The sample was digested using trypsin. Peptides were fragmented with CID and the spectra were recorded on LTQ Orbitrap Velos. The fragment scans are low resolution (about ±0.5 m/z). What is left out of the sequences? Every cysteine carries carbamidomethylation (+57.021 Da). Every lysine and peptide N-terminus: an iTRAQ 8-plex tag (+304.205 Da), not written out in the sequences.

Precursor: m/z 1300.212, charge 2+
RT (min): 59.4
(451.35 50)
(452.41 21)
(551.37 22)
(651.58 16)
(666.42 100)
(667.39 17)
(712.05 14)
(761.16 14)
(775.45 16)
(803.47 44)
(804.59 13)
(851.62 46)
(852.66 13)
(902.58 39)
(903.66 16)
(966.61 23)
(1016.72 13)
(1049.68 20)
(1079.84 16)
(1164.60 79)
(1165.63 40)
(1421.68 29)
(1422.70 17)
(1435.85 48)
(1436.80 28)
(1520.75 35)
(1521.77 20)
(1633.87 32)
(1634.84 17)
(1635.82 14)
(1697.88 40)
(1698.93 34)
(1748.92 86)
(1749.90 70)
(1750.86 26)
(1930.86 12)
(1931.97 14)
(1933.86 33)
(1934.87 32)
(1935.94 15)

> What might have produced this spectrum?
FVDHVFDEQVIDSLTVK (0.99)

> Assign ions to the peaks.
451.35: y_1, 551.37: b_2, 651.58: y_3, 666.42: b_3, 667.39: b_3 13C, 761.16: b_10 2+, 775.45: a_4, 803.47: b_4, 804.59: b_4 13C, 851.62: y_5, 852.66: y_5 13C, 902.58: b_5, 903.66: b_5 13C, 966.61: y_6, 1049.68: b_6, 1079.84: y_7, 1164.60: b_7, 1165.63: b_7 13C, 1421.68: b_9, 1422.70: b_9 13C, 1435.85: y_10, 1436.80: y_10 13C, 1520.75: b_10, 1521.77: b_10 13C, 1633.87: b_11, 1634.84: b_11 13C, 1697.88: y_12, 1698.93: y_12 13C, 1748.92: b_12, 1749.90: b_12 13C